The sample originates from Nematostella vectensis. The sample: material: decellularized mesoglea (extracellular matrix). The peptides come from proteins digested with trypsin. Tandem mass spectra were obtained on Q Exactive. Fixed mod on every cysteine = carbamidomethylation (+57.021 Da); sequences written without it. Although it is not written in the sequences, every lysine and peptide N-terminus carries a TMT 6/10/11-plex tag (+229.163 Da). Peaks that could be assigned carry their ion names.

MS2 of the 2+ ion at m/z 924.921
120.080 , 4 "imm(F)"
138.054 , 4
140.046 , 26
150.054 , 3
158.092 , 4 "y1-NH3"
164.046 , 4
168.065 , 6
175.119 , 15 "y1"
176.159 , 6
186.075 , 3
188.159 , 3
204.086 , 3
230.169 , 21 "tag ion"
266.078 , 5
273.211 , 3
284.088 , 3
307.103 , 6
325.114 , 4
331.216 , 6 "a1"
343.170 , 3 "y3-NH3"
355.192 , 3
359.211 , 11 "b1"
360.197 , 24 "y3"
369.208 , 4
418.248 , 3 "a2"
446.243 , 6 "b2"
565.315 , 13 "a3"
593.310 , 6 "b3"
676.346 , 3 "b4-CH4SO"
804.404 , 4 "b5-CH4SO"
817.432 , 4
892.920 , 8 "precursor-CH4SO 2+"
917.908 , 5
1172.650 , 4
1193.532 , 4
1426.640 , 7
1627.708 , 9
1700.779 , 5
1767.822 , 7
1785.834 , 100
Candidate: ESFM[+15.9949]QFNSSADNAR
Reliability: 0.90
Modified residues: oxidation on M4
Monoisotopic mass: 1847.8311 Da
Bonds covered: 5 of 13
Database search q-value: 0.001
Protein match: Uncharacterized protein (NEMVEDRAFT_v1g105385, A7S5D2)
Protein's organism: Nematostella vectensis
Observed mass: 1847.827 Da
Order taken from the database: M4-D11, N12-A13